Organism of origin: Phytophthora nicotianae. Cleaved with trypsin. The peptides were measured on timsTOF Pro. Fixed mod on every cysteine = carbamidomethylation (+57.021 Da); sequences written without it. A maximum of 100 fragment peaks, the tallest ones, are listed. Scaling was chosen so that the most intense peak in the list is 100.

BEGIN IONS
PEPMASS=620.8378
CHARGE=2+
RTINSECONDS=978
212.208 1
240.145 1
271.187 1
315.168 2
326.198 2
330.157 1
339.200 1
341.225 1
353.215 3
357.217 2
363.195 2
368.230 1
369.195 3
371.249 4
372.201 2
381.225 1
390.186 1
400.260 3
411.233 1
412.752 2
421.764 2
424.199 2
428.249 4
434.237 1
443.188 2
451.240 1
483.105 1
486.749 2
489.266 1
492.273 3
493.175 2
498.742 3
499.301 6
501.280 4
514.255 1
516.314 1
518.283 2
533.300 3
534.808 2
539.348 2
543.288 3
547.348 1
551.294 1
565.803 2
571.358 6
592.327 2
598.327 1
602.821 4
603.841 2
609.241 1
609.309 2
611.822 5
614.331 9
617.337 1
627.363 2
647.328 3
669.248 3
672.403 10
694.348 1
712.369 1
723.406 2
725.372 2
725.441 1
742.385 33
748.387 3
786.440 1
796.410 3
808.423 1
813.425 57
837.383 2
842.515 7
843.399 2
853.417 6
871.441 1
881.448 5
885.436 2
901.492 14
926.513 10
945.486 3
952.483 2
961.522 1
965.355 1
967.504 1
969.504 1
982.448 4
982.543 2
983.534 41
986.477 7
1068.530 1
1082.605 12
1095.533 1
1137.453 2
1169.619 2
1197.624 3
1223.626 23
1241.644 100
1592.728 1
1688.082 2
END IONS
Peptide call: ASVGLAQNEVPR
Confidence: very strong, 99%
Molecular formula: C52H89N17O18 | Calculated monoisotopic mass: 1239.6571 Da | Error: +3.1 ppm | Intensity explained: 41% | Backbone bonds with an ion: 9 of 11
Ion assignments: 371.249 [y3], 614.331 [y5], 742.385 [y6], 813.425 [y7], 926.513 [y8], 983.534 [y9], 492.273 [y9^2+], 1082.605 [y10], 1169.619 [y11], 315.168 [b4], 428.249 [b5], 969.504 [b10], 725.372 [y6-NH3], 796.410 [y7-NH3], 533.300 [y10-NH3^2+], 853.417 [b9-NH3], 952.483 [b10-NH3], 400.260 [a5], 611.822 [precursor-H2O^2+], 357.217 [internal SVGL], 443.188 [internal AQNE]